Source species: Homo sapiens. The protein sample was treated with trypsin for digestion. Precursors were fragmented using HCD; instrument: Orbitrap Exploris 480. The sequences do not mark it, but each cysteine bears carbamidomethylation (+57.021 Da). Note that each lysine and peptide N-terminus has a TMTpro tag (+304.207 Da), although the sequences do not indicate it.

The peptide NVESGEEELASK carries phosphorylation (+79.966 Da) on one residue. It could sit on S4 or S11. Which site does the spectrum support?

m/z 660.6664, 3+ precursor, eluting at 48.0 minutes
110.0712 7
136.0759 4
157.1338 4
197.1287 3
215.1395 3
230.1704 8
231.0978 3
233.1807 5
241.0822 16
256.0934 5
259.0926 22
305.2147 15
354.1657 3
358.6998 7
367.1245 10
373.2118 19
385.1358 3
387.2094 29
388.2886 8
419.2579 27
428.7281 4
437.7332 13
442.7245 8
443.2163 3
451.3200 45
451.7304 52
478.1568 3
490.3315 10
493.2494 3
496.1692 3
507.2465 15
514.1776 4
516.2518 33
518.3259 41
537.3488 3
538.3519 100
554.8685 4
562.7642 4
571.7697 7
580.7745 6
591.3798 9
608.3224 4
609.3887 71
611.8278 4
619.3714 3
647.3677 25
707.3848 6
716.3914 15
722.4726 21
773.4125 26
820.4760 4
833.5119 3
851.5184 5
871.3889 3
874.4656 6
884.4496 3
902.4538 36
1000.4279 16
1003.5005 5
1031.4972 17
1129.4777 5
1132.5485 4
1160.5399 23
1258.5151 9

The modification lies on S4, hence NVES(+79.97)GEEELASK. Take y2 at 538.3519, y3 at 609.3887 and y4 at 722.4726: this evidence fits S4 and not S11.

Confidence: 0.99
Fragment annotation:
mz,ion
538.3519,y2
609.3887,y3
451.3200,y1
518.3259,b2
902.4538,b6-H3PO4
419.2579,b1
773.4125,b5-H3PO4
647.3677,b3
1160.5399,b8-H3PO4
259.0926,EE internal
722.4726,y4
1031.4972,b7-H3PO4
241.0822,EE-H2O internal
1000.4279,b6
305.2147,cleaved tag
716.3914,b4-H3PO4
490.3315,a2
1258.5151,b8
591.3798,y3-H2O
851.5184,y5
1129.4777,b7
231.0978,EE-CO internal
871.3889,b5
443.2163,EELA internal
619.3714,a3
833.5119,y5-H2O